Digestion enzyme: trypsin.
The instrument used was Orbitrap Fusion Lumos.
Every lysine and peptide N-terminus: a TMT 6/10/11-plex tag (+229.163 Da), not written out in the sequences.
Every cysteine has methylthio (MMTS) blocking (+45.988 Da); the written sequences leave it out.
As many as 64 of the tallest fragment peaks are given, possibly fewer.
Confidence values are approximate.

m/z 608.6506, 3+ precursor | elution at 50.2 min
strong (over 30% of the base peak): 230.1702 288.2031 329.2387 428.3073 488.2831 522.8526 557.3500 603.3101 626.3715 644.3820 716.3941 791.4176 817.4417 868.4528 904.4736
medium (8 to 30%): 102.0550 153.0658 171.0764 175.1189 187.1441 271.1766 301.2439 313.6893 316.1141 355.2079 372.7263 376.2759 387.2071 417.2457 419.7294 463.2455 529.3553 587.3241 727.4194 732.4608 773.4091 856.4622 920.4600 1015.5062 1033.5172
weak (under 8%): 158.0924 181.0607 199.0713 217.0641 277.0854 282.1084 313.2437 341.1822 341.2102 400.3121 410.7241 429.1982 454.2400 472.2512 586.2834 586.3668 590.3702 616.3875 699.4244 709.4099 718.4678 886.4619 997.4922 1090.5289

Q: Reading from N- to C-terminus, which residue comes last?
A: Arginine, R.

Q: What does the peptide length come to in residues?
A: It contains 14 residues.

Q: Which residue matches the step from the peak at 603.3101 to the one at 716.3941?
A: The spacing of 113.0840 matches leucine or isoleucine (L/I), whose residue mass is 113.0841.

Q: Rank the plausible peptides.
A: VVESM[+15.9949]Q[+0.9840]STLDAEIR
Reliability: probable, 90%
Alternative assignments: VVESM[+15.9949]QSTLDAEIR isolated at M+1 (outside chance, 5%)

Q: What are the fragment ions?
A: 102.0550 [imm(E)]; 158.0924 [y1-17]; 175.1189 [y1]; 230.1702 [tag ion]; 271.1766 [y2-17]; 277.0854 [internal-M[+15.9949]Q[+0.9840]]; 288.2031 [y2]; 301.2439 [a1]; 316.1141 [internal-DAE]; 329.2387 [b1]; 400.3121 [a2]; 417.2457 [y3]; 428.3073 [b2]; 429.1982 [internal-LDAE]; 488.2831 [y4]; 529.3553 [a3]; 557.3500 [b3]; 586.2834 [y5-17]; 603.3101 [y5]; 616.3875 [a4]; 626.3715 [b4-18]; 644.3820 [b4]; 716.3941 [y6]; 727.4194 [b5-64]; 773.4091 [b5-18]; 791.4176 [b5]; 817.4417 [y7]; 856.4622 [b6-64]; 886.4619 [y8-18]; 904.4736 [y8]; 920.4600 [b6]; 1015.5062 [y9-18]; 1033.5172 [y9]; 1090.5289 [b8-18]

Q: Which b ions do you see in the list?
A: b1, b2, b3, b4, b5 and b6.

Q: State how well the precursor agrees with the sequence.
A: The theoretical value, m/z 608.6468, yields a relative error of +6.3 ppm.